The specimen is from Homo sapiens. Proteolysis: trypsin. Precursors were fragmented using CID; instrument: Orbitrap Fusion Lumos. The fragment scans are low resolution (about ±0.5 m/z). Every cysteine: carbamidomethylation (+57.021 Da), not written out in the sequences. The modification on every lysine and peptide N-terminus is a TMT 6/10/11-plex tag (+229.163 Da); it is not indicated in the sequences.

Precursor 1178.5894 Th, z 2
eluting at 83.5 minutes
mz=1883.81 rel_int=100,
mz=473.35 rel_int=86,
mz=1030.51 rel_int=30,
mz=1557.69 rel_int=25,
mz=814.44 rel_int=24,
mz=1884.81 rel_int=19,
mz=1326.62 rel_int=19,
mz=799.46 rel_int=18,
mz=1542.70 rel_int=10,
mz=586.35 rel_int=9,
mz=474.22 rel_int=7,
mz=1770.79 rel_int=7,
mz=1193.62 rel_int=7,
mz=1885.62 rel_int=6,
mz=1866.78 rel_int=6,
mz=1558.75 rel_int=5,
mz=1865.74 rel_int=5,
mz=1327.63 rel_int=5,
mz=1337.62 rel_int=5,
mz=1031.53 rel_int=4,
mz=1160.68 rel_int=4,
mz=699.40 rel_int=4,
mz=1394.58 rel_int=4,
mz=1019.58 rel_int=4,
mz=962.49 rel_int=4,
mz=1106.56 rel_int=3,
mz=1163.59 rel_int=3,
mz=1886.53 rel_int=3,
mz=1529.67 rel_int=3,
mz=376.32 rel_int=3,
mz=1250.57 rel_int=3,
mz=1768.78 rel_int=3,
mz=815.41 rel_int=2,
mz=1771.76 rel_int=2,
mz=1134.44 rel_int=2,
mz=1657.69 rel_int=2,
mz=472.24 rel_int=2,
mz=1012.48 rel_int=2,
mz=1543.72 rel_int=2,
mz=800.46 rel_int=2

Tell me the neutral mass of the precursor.
By the relation M = (m/z − 1.00728) × 2, M is 2355.164 Da.

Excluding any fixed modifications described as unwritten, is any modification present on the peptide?
No reportable modification.

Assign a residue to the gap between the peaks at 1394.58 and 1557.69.
The interval measures 163.11 and matches tyrosine (Y), residue mass 163.06.

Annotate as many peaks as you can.
y1 = 376.32 | y2 = 473.35 | y5 = 799.46 | y6 = 962.49 | y7 = 1019.58 | y8 = 1106.56 | y9 = 1163.59 | y10 = 1326.62 | y12 = 1542.70 | y13 = 1657.69 | y14 = 1770.79 | b3 = 586.35 | b4 = 699.40 | b5 = 814.44 | b7 = 1030.51 | b8 = 1193.62 | b9 = 1250.57 | b10 = 1337.62 | b11 = 1394.58 | b12 = 1557.69 | b14 = 1768.78 | b15 = 1883.81 | b7-H2O = 1012.48 | b15-H2O = 1865.74 | a12 = 1529.67 | y2 13C = 474.22 | y5 13C = 800.46 | b5 13C = 815.41 | b7 13C = 1031.53 | y10 13C = 1327.63 | y12 13C = 1543.72 | b12 13C = 1558.75 | y14 13C = 1771.76 | b15 13C = 1884.81

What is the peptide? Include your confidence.
LQDLDTDYGSGYPNDPK
Match confidence: secure, 99%

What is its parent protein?
Ribonuclease H2 subunit A (RNASEH2A, O75792), residues 199 to 215.

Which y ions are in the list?
y1, y2, y5, y6, y7, y8, y9, y10, y12, y13 and y14.